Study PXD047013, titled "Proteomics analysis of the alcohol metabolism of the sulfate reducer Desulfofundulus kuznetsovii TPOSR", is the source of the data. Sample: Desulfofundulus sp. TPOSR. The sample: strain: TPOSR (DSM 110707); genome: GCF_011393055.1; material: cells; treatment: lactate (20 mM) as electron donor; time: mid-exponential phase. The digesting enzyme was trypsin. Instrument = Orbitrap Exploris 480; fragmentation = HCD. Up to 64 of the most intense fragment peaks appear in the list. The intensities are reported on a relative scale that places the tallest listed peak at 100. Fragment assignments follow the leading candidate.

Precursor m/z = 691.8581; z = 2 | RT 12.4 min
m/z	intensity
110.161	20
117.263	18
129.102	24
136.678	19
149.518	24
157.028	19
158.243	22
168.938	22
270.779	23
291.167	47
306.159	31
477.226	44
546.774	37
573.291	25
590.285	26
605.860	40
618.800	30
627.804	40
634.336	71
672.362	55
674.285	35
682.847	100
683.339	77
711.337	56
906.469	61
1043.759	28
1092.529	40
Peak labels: {"291.17": "y3", "477.23": "y5", "711.34": "y7", "634.34": "y12^2", "573.29": "b5", "672.36": "b6", "906.47": "b8", "1092.53": "b10", "546.77": "b10^2", "590.29": "b11^2", "618.80": "b12^2", "129.10": "y1-H2O", "682.85": "prec-H2O^2", "683.34": "prec-NH3^2"}
Peptide matches:
1) DTSLRVPHGESGK: near certain
PTMs: none
Calculated mass: 1381.6950 Da
Explained intensity: 67%
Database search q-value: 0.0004
Neutral mass: 1381.702 Da